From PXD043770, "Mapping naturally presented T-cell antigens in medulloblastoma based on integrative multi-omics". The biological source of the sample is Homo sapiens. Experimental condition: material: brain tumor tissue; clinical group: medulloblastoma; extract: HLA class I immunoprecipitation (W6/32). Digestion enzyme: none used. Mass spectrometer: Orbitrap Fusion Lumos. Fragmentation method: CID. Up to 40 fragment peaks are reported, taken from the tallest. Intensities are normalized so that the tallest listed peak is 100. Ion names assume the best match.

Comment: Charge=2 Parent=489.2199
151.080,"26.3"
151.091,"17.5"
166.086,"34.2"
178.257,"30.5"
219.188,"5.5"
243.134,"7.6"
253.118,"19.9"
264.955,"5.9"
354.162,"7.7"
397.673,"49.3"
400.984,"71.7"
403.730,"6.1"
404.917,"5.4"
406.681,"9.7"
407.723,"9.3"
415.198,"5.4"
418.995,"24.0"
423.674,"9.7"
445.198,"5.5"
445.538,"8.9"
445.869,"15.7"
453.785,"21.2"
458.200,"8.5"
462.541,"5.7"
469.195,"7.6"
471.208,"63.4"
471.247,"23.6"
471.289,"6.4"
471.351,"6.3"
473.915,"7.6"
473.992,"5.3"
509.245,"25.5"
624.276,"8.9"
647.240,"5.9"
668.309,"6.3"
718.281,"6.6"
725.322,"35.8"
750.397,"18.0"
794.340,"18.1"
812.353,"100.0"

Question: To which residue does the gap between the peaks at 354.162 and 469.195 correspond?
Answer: The interval measures 115.033 and matches aspartate (D), residue mass 115.027.

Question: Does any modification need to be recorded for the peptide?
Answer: None to report.

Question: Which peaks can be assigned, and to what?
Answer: 166.09 y1; 253.12 y2; 354.16 y3; 469.20 y4; 509.25 b5; 624.28 b6; 725.32 b7; 812.35 b8; 406.68 b8²⁺; 794.34 b8-H2O; 397.67 b8-H2O²⁺

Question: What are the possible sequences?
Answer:
#1 HANSVDTSF 99%

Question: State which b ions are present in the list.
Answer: b5, b6, b7 and b8.

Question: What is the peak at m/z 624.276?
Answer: m/z 624.276 is b6: the first 6 residues (HANSVD), charge 1+.

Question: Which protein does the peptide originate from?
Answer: Dedicator of cytokinesis protein 10 (DOCK10, Q96BY6), residues 1254 to 1262.